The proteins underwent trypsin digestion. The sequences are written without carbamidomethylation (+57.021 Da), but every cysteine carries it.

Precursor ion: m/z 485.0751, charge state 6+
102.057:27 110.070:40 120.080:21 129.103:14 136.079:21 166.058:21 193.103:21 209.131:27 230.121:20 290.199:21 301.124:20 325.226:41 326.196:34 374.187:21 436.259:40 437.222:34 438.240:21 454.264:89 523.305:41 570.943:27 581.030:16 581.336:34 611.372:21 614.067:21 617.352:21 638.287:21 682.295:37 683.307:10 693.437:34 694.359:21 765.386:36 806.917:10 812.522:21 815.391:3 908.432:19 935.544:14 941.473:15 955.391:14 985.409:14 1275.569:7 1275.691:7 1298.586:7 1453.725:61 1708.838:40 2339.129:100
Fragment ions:
  694.359 y11++
  325.226 b3 +KPV
  454.264 b4 +E
  2339.129 b20
  129.103 y1-H2O
  209.131 b2-NH3
  436.259 b4-H2O
  437.222 b4-NH3
  102.057 imm(E)
  110.070 imm(H)
  120.080 imm(F)
  136.079 imm(Y)
Shortlist:
1. KPVELGTHLQDYHIHGFDHNFCLK: tentative
Precursor neutral mass: 2904.407 Da